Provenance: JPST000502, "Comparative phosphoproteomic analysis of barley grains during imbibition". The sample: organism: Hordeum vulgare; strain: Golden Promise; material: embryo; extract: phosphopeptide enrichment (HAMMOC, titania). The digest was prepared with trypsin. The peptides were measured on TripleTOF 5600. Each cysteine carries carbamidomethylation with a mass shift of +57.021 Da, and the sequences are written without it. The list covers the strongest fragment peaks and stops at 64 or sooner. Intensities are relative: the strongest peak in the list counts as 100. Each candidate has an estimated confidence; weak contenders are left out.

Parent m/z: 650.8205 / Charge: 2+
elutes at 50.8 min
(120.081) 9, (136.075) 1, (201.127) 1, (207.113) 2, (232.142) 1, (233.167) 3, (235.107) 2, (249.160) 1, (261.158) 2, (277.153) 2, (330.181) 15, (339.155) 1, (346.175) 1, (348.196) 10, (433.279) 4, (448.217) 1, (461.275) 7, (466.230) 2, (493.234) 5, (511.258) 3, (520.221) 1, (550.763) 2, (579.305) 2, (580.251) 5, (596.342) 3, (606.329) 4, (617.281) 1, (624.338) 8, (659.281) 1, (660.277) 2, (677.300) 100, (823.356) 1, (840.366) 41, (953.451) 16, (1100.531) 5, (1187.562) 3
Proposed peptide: LSFLYPSCTGR - high, 99%
Modified residues: only the fixed ones | Mass error: -1.3 ppm | Explained intensity: 93% | Backbone bonds with an ion: 7 of 10 | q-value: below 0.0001 | Residues the ladder does not order: S7-T9, G10-R11
Peak annotations:
y6+: 677.300
y7+: 840.366
y8+: 953.451
b3-H2O+: 330.181
b3+: 348.196
immonium F: 120.081
b5+: 624.338
b4+: 461.275
y9+: 1100.531
y5+: 580.251
a4+: 433.279
b5-H2O+: 606.329
int(SFLY): 511.258
a5+: 596.342
y10+: 1187.562
int(FL-CO): 233.167
int(SF): 235.107
int(FL): 261.158
int(LY): 277.153
y6-NH3+: 660.277
y9++: 550.763
int(SF-CO): 207.113
y6++: 339.155
immonium Y: 136.075
int(LY-CO): 249.160
y2+: 232.142